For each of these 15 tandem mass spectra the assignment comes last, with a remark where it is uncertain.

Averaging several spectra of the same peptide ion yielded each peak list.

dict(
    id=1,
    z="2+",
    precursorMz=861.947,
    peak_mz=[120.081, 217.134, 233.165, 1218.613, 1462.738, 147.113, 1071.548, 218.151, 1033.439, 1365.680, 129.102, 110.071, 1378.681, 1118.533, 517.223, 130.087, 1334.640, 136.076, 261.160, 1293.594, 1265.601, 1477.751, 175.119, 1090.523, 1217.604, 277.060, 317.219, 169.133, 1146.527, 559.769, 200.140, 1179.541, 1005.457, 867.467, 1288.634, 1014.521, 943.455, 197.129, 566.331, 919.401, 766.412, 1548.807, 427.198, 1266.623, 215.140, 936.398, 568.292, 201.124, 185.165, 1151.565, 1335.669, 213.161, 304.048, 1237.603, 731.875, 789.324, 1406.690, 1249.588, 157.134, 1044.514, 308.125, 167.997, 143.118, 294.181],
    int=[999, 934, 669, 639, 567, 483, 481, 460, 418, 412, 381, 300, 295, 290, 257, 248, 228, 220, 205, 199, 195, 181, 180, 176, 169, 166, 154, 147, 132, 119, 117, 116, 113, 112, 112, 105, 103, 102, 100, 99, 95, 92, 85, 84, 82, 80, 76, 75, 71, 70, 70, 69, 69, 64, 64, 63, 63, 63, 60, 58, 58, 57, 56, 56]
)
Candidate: LFPFFGFTAENIVAK plus a sodium ion in place of a proton (+21.982 Da), site not determined
Certainty: 99%
Annotated peaks: 120.08 immonium F, 129.10 y1-H2O, 130.09 y1-NH3, 147.11 y1, 185.17 int. IV-CO, 200.14 y2-H2O, 201.12 y2-NH3, 213.16 int. IV, 218.15 y2, 233.17 a2, 261.16 b2, 317.22 y3, 731.88 y13++, 766.41 y7, 867.47 y8, 1014.52 y9, 1071.55 y10, 1151.57 a10, 1179.54 b10, 1218.61 y11, 1265.60 a11, 1266.62 a11 13C, 1293.59 b11, 1365.68 y12, 1378.68 a12, 1406.69 b12, 1462.74 y13

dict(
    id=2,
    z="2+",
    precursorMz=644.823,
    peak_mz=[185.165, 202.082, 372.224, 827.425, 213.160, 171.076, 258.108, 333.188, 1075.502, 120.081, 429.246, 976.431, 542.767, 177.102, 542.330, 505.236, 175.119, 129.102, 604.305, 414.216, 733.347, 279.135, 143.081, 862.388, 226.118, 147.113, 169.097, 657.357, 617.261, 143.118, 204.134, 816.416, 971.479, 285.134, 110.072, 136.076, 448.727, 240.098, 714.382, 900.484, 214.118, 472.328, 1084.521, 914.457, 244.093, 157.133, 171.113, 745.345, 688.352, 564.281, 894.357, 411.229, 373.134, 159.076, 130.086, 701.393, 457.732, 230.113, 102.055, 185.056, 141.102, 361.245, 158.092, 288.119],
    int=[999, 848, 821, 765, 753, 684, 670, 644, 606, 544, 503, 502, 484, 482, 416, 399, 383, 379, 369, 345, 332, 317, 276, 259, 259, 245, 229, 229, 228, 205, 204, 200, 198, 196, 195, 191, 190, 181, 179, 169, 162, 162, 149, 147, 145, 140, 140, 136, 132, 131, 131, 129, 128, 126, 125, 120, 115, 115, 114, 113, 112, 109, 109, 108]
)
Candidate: IVVN[+0.9840]EEVGDTGR
Certainty: 99%
Modifications: deamidation on N4
Backbone bonds with an ion: 7 of 11
Annotated peaks: 102.06 immonium E, 158.09 y1-NH3, 175.12 y1, 185.17 a2, 213.16 b2, 333.19 y3, 505.24 y5, 604.31 y6, 733.35 y7, 862.39 y8

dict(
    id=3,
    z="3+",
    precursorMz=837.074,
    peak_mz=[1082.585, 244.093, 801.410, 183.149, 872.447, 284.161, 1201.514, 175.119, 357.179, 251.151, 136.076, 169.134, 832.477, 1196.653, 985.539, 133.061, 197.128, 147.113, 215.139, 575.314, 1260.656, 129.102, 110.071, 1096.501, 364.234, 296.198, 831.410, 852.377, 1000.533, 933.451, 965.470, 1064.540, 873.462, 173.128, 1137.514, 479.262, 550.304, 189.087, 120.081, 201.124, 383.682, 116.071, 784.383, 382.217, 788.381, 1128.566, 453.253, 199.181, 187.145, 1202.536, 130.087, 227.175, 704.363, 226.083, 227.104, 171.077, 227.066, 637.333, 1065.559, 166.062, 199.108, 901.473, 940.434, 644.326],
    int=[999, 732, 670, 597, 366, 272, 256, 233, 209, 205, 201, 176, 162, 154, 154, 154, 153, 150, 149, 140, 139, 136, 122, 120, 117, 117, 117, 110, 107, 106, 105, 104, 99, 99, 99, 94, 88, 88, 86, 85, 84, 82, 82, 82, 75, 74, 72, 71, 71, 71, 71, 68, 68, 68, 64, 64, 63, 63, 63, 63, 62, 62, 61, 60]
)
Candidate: IHLDASM[+15.9949]SCAGDPIPLAPETVAER
Certainty: 65%
Alternative assignments: IHLDASMSCAGDP[+15.9949]IPLAPETVAER 35%
Annotated peaks under the best match: 110.07 immonium H, 173.13 int. TV-CO, 175.12 y1, 199.11 int. PE-CO, 201.12 int. TV, 227.10 int. PE, 244.09 int. AGD, 251.15 b2, 364.23 b3, 383.68 b7-H2O++, 479.26 b4, 550.30 b5, 575.31 y5, 637.33 b6, 704.36 y6, 801.41 y7, 831.41 parent-NH3+++, 872.45 y8, 873.46 y8 13C, 985.54 y9, 1065.56 y10-NH3, 1082.59 y10

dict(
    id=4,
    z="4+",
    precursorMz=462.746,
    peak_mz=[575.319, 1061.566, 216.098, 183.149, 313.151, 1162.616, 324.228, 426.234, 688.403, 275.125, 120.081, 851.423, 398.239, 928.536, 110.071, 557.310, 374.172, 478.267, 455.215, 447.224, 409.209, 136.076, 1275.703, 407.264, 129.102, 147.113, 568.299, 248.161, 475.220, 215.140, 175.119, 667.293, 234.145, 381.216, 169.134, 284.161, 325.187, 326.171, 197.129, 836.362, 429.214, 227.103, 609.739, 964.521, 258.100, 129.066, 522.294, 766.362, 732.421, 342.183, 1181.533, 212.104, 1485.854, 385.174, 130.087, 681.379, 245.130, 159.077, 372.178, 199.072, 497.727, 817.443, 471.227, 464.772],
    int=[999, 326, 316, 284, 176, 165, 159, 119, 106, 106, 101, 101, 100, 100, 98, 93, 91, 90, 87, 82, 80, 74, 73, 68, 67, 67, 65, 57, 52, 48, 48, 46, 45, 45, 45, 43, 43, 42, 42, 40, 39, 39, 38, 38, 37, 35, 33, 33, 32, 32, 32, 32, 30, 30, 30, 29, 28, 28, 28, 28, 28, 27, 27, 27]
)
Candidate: M[+15.9949]TNPLLTPFELPPFSK
Certainty: 95%
Modifications: oxidation on M1
Backbone bonds with an ion: 12 of 15
Annotated peaks: 120.08 immonium F, 129.10 y1-H2O, 130.09 y1-NH3, 147.11 y1, 197.13 int. LT-H2O, 212.10 int. NP, 215.14 int. LT, 216.10 int. TN, 234.15 y2, 245.13 int. PF, 313.15 int. TNP, 324.23 int. PLL, 325.19 int. NPL, 342.18 int. PPF, 374.17 int. PFE, 381.22 y3, 426.23 int. TNPL, 429.21 int. PPFS, 475.22 int. TPFE, 478.27 y4, 557.31 y5-H2O, 575.32 y5, 688.40 y6, 817.44 y7, 964.52 y8, 1061.57 y9, 1162.62 y10, 1275.70 y11, 1485.85 y13

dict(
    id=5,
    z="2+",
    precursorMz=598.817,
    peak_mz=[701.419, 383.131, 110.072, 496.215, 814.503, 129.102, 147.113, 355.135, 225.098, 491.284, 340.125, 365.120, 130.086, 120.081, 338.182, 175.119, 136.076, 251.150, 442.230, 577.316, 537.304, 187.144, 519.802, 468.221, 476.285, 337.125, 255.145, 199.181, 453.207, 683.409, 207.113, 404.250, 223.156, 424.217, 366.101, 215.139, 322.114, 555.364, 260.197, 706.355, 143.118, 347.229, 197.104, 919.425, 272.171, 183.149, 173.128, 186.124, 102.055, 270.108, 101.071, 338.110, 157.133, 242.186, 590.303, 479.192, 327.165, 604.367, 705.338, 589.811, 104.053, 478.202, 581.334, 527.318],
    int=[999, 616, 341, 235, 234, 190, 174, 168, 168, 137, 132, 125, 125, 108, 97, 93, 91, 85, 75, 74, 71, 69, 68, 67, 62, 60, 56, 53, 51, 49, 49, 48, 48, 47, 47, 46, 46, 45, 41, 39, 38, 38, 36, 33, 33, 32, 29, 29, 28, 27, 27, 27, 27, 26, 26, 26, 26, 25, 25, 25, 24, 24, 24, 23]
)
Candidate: DS[+43.0058]HLPISGSIK
Certainty: 99%
Modifications: carbamylation on S2
Backbone bonds with an ion: 9 of 10
Annotated peaks: 110.07 immonium H, 129.10 y1-H2O, 130.09 y1-NH3, 147.11 y1, 223.16 int. HL-CO, 242.19 y2-H2O, 251.15 int. HL, 260.20 y2, 347.23 y3, 355.14 a3, 365.12 b3-H2O, 383.13 b3, 404.25 y4, 442.23 int. PISGS, 468.22 a4, 476.29 y9++, 478.20 b4-H2O, 491.28 y5, 496.22 b4, 589.81 parent-H2O++, 590.30 parent-NH3++, 604.37 y6, 683.41 y7-H2O, 701.42 y7, 706.36 b6, 814.50 y8, 919.43 b9-H2O

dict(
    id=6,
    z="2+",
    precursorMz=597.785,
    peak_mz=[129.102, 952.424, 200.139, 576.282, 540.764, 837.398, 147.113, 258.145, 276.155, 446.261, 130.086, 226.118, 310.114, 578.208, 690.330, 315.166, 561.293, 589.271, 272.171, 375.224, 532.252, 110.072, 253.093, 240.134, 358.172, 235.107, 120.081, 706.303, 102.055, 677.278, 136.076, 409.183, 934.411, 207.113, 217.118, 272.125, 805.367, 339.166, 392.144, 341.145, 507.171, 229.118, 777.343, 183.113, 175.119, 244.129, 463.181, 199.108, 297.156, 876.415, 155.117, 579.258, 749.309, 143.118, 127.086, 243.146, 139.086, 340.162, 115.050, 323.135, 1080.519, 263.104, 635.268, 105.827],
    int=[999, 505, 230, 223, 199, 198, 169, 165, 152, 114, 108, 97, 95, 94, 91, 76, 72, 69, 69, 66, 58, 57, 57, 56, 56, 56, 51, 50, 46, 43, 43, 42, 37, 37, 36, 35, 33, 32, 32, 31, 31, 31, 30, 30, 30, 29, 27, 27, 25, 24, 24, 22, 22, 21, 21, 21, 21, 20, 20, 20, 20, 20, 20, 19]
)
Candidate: [+43.0058]-AKDFEDAVEK
Certainty: 99%
Modifications: carbamylation on the N-terminus
Backbone bonds with an ion: 9 of 9
Annotated peaks: 102.06 immonium E, 115.05 b1, 120.08 immonium F, 129.10 y1-H2O, 130.09 y1-NH3, 147.11 y1, 226.12 b2-NH3, 229.12 int. VE, 235.11 int. DF-CO, 243.15 b2, 244.13 int. KD, 258.15 y2-H2O, 263.10 int. DF, 276.16 y2, 340.16 b3-H2O, 341.15 b3-NH3, 358.17 b3, 375.22 y3, 392.14 int. DFE, 446.26 y4, 463.18 int. FEDA, 507.17 int. DFED, 532.25 y9-NH3++, 540.76 y9++, 561.29 y5, 589.27 parent-NH3++, 690.33 y6, 749.31 b6, 837.40 y7, 934.41 y8-H2O, 952.42 y8, 1080.52 y9

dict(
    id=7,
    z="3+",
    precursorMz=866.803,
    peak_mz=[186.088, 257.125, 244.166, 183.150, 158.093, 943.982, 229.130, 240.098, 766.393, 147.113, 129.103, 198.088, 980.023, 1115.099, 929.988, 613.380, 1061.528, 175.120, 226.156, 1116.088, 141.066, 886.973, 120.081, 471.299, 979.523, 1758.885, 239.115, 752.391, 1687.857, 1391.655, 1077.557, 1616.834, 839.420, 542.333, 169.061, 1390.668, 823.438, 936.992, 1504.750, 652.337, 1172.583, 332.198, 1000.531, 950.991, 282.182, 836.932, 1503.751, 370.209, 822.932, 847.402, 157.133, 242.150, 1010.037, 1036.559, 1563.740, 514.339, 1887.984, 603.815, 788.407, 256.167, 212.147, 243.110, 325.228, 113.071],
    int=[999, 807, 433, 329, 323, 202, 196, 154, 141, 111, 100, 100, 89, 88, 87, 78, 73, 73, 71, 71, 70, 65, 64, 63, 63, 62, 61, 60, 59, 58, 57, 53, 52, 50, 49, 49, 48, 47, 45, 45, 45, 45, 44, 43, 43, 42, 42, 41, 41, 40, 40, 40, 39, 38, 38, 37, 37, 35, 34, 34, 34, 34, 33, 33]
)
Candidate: NAALPILFAALLAEEPVEIQNVPK with a potassium ion in place of a proton (+37.956 Da); the site is not settled
Certainty: 90%
Annotated peaks: 120.08 immonium F, 129.10 y1-H2O, 147.11 y1, 158.09 a2, 169.06 b2-NH3, 186.09 b2, 226.16 y2-H2O, 229.13 a3, 239.12 b3-H2O, 240.10 b3-NH3, 242.15 int. IQ, 243.11 int. QN, 244.17 y2, 256.17 int. AAL, 257.13 b3, 282.18 int. ALP, 325.23 y3-H2O, 332.20 int. LFA, 370.21 b4, 471.30 int. PILF, 542.33 int. PILFA, 613.38 int. PILFAA, 1010.04 y18++, 1115.10 y20++, 1390.67 y12, 1391.66 y12 13C, 1503.75 y13, 1504.75 y13 13C, 1616.83 y14, 1687.86 y15, 1887.98 y17-H2O

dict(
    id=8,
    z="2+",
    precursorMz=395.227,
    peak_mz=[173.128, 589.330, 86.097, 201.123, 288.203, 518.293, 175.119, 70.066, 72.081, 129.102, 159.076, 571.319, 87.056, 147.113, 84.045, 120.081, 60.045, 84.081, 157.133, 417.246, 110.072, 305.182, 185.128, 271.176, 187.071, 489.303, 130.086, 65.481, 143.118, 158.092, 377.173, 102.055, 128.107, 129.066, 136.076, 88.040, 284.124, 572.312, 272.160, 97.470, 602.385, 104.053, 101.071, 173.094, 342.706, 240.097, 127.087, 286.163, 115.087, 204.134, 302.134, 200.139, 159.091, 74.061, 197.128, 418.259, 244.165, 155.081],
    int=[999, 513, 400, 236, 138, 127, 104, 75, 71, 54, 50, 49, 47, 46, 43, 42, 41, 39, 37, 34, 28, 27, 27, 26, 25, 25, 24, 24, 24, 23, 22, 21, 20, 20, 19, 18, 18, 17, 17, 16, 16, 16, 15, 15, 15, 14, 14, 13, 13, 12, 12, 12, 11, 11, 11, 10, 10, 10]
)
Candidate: SLATELR
Certainty: 99%
Modifications: none
Backbone bonds with an ion: 5 of 6
Annotated peaks: 60.05 a1, 74.06 immonium T, 84.05 immonium E-H2O, 86.10 immonium L/I, 102.06 immonium E, 155.08 int. AT-H2O, 157.13 int. LA-CO, 158.09 y1-NH3, 173.09 int. AT, 173.13 a2, 175.12 y1, 185.13 int. LA, 201.12 b2, 244.17 a3, 271.18 y2-NH3, 272.16 b3, 284.12 int. ATE-H2O, 286.16 y5-H2O++, 288.20 y2, 302.13 int. ATE, 342.71 y6-H2O++, 417.25 y3, 518.29 y4, 571.32 y5-H2O, 572.31 y5-H2O 13C, 589.33 y5

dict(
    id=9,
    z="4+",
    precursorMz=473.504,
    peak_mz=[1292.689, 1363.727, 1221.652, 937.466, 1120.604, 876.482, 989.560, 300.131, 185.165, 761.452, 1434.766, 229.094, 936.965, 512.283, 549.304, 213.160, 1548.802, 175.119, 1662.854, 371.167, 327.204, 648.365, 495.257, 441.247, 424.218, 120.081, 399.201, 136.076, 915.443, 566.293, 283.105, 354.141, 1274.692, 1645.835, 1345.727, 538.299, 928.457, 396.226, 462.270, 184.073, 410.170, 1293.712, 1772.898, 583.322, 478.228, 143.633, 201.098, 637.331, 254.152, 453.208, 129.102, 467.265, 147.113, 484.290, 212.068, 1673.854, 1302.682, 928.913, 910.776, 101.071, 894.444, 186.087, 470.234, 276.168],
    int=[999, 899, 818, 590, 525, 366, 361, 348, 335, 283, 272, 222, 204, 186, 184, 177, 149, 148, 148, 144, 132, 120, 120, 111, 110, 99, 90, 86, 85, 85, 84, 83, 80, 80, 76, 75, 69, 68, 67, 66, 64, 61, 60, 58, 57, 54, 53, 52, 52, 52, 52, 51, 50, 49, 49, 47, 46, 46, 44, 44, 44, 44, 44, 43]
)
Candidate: LVNNAAATM[+15.9949]IDIVSSVTR
Certainty: 99%
Modifications: oxidation on M9
Backbone bonds with an ion: 13 of 17
Annotated peaks: 175.12 y1, 185.17 a2, 213.16 b2, 276.17 y2, 300.13 int. NNA, 327.20 b3, 371.17 int. NNAA, 399.20 int. VNNA, 424.22 b4-NH3, 441.25 b4, 462.27 y4, 484.29 a5, 495.26 b5-NH3, 512.28 b5, 549.30 y5, 566.29 b6-NH3, 583.32 b6, 637.33 b7-NH3, 648.37 y6, 761.45 y7, 876.48 y8, 989.56 y9

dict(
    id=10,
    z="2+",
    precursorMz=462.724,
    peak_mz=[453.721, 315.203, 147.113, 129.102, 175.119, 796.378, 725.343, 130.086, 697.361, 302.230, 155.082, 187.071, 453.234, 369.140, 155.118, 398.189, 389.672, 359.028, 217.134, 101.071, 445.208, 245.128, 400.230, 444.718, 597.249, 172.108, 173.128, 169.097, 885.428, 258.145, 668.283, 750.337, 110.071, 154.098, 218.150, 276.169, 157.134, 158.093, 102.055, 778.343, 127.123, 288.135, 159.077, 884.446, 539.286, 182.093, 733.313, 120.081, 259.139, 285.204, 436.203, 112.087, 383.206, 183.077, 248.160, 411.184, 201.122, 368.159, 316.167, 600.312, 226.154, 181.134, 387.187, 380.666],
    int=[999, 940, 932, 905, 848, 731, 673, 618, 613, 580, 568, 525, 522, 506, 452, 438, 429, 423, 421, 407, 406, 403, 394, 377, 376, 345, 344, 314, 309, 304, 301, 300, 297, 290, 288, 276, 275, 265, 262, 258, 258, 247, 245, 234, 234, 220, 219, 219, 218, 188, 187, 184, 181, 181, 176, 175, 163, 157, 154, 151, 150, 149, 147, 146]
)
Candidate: QAGELQEK with a sodium ion in place of a proton (+21.982 Da) (unlocalised)
Certainty: 90%
Annotated peaks: 101.07 a1, 102.06 immonium E, 129.10 y1-H2O, 130.09 y1-NH3, 147.11 y1, 172.11 a2, 182.09 b2-H2O, 183.08 b2-NH3, 258.15 y2-H2O, 387.19 y3-NH3, 453.72 parent-H2O++, 725.34 y6, 750.34 a7, 778.34 b7, 796.38 y7

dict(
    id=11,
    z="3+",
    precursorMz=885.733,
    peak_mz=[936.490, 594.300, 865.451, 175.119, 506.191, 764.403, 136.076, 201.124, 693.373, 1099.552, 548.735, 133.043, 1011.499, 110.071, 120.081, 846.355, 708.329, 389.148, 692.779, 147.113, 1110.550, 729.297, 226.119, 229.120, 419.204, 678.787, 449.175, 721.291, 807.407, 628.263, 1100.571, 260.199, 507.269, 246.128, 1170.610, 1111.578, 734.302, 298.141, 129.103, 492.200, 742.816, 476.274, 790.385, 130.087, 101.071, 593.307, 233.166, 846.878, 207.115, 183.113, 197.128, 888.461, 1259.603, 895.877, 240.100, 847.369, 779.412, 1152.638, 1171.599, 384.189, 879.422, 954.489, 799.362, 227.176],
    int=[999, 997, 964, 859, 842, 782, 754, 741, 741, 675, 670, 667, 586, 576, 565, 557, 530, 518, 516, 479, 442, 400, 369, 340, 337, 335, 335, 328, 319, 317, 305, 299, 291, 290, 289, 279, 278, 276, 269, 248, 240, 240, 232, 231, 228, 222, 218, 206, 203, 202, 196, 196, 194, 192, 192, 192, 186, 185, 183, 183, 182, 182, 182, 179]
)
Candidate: VEC[+57.0215]LELDNLMETAYATAVSANFR, carrying a potassium ion in place of a proton (+37.956 Da) at an undetermined site
Certainty: 99%
Annotated peaks: 120.08 immonium F, 133.04 immonium C(cam), 136.08 immonium Y, 175.12 y1, 201.12 a2, 229.12 b2, 389.15 b3, 419.20 y3-NH3, 507.27 y4, 594.30 y5, 693.37 y6, 764.40 y7, 865.45 y8, 936.49 y9, 1099.55 y10, 1100.57 y10 13C

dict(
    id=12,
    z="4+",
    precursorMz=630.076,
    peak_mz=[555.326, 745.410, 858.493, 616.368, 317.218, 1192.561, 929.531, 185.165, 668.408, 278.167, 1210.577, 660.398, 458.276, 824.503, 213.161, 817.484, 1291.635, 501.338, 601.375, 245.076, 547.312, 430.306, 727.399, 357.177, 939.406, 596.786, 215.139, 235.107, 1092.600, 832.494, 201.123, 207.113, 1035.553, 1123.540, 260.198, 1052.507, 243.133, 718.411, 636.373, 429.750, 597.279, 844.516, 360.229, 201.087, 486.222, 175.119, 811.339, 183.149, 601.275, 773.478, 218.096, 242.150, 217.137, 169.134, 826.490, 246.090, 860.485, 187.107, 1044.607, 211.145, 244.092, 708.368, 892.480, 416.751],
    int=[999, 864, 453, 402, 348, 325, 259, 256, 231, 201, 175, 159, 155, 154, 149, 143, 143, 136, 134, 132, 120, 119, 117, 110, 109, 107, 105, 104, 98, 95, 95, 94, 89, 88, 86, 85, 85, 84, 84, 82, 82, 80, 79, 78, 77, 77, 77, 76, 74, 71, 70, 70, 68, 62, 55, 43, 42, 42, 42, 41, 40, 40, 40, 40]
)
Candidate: IC[+57.0215]GVC[+57.0215]TGVHALASVYAIEDAIGIK
Certainty: 90%
Modifications: carbamidomethylation on C2 and carbamidomethylation on C5
Backbone bonds with an ion: 9 of 23
Annotated peaks: 242.15 int. AIG, 260.20 y2, 317.22 y3, 357.18 int. DAIG, 429.75 y8++, 430.31 y4, 501.34 y5, 616.37 y6, 727.40 y7-H2O, 745.41 y7, 858.49 y8, 929.53 y9, 1092.60 y10

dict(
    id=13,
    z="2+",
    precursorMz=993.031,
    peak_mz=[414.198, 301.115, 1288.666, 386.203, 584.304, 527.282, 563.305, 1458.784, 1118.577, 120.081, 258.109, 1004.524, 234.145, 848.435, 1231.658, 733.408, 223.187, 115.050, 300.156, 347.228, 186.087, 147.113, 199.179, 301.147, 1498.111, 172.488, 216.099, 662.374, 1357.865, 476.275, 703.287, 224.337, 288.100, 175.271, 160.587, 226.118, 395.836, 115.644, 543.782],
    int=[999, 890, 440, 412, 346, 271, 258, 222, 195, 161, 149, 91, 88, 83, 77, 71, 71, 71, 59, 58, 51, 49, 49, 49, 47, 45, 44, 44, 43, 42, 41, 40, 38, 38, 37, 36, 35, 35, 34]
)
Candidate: [+43.0058]-AADIIGIGINGVDAVSELSK
Certainty: 99%
Modifications: carbamylation on the N-terminus
Backbone bonds with an ion: 18 of 19
Annotated peaks: 115.05 b1, 147.11 y1, 186.09 b2, 234.15 y2, 300.16 int. ADI, 301.12 b3, 347.23 y3, 386.20 a4, 414.20 b4, 476.28 y4, 527.28 b5, 563.31 y5, 584.30 b6, 662.37 y6, 733.41 y7, 848.44 y8, 1004.52 y10, 1118.58 y11, 1231.66 y12, 1288.67 y13, 1458.78 y15

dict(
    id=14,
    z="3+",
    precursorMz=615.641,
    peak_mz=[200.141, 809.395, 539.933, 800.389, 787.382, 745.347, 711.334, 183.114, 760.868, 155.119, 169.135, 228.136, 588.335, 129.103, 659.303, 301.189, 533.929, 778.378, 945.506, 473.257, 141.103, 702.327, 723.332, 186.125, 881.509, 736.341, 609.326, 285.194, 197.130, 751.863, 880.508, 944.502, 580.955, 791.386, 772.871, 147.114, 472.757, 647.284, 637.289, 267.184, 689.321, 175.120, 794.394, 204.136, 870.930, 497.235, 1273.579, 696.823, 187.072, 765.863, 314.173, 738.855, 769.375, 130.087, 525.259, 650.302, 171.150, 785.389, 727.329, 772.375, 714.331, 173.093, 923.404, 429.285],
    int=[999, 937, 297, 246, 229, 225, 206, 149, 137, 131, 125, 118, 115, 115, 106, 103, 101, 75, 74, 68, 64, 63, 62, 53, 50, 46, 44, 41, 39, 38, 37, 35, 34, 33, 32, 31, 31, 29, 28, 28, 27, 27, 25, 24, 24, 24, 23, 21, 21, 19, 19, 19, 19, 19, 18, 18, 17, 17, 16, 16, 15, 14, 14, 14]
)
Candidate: NIPVGSTVHNVEMKPGK plus a potassium ion in place of a proton (+37.956 Da), site not determined
Certainty: 99%
Annotated peaks: 129.10 y1-H2O, 130.09 y1-NH3, 147.11 y1, 169.14 int. PV-CO, 186.13 y2-H2O, 197.13 int. PV, 200.14 a2, 204.14 y2, 228.14 b2, 301.19 y3, 429.29 y4, 539.93 y15+++, 702.33 y13-H2O++, 711.33 y13++, 727.33 y6, 751.86 y14-H2O++, 760.87 y14++, 772.87 b14++, 800.39 y15-H2O++, 809.40 y15++, 923.40 y8-NH3

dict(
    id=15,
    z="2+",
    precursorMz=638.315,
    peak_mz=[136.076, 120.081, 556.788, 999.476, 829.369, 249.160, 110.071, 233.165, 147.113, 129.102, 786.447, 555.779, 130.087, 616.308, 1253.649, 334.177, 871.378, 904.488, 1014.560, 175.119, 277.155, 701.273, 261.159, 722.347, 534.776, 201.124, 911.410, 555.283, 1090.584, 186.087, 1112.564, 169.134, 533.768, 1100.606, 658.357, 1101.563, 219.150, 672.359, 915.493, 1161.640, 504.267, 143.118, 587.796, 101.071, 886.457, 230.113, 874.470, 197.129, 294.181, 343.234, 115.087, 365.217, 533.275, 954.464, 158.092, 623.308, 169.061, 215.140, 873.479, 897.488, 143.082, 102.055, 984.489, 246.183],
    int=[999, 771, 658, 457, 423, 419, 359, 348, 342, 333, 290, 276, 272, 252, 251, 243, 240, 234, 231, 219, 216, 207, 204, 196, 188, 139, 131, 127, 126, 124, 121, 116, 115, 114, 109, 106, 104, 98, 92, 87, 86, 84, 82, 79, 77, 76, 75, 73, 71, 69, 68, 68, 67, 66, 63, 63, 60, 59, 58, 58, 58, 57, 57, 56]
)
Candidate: YLGLPSEEAFK + a sodium ion in place of a proton (+21.982 Da) (site open)
Certainty: 99%
Annotated peaks: 102.06 immonium E, 120.08 immonium F, 129.10 y1-H2O, 130.09 y1-NH3, 136.08 immonium Y, 147.11 y1, 249.16 a2, 277.16 b2, 294.18 y2, 334.18 b3, 365.22 y3, 556.79 y10++, 829.37 y7, 911.41 b8, 999.48 y9, 1112.56 y10

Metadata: Species: Escherichia coli. The method of fragmentation was HCD.